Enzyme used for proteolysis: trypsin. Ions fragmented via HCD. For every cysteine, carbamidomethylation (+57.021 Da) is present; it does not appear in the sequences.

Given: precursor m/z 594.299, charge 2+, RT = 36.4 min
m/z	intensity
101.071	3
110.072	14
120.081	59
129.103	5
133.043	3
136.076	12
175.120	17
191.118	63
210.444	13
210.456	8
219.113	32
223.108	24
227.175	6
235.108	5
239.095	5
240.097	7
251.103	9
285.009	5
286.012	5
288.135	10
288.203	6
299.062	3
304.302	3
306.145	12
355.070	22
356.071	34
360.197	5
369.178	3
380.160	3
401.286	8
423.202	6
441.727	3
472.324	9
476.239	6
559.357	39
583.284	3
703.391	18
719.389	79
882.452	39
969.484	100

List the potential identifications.
AFSYCSALIR
Probability correct: 0.99

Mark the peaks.
y1 (175.120), y2 (288.203), y3 (401.286), y4 (472.324), y5 (559.357), y6 (719.389), y6^2 (360.197), y7 (882.452), y7^2 (441.727), y8 (969.484), b2 (219.113), b3 (306.145), y8-H2O^2 (476.239), b3-H2O (288.135), a2 (191.118), SY-CO internal (223.108), LI internal (227.175), FS internal (235.108), SY internal (251.103), immonium F (120.081), immonium C(cam) (133.043), immonium Y (136.076)

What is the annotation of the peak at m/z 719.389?
m/z 719.389 corresponds to y6, i.e. the last 6 residues (CSALIR), charge 1+.

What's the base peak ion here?
The peak at m/z 969.484 is y8: the last 8 residues (SYCSALIR), charge 1+.